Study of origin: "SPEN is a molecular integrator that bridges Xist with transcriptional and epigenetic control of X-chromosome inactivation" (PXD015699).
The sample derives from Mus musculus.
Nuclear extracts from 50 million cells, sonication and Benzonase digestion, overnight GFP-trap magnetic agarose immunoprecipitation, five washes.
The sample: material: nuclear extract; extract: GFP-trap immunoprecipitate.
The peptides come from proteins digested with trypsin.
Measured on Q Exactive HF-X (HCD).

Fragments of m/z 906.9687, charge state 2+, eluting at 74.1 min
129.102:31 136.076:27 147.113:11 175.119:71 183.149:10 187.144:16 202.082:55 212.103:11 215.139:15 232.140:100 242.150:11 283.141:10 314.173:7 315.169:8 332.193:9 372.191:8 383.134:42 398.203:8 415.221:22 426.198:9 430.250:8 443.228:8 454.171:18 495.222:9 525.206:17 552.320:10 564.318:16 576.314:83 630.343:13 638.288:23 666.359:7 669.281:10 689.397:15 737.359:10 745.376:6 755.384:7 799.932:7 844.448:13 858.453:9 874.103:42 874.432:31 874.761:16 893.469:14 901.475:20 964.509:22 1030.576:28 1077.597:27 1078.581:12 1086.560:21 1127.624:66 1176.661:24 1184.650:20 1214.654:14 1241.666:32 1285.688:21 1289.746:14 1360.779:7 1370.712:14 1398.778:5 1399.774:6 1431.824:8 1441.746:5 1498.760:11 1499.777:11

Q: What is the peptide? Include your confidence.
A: SNIGAEGGPPPFLPFGQK - high

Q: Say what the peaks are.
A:
129.10: y1-H2O
147.11: y1
202.08: b2
212.10: internal-GGP
242.15: internal-IGA
315.17: b3
332.19: y3
372.19: b4
426.20: b5-NH3
443.23: b5
552.32: internal-PPPFL
564.32: y10^2+
576.31: y5
669.28: b8-NH3
689.40: y6
1030.58: y9
1127.62: y10
1184.65: y11
1241.67: y12
1370.71: y13
1441.75: y14
1498.76: y15
Likely interfering peptide: TLAEIAKVELDNMPLR, charge 2, m/z 907.00; its peaks: y1 175.12, b2 215.14, b4 415.22, y5 630.34, y7 858.45, y9 1086.56, y10 1214.65, y11 1285.69, y12 1398.78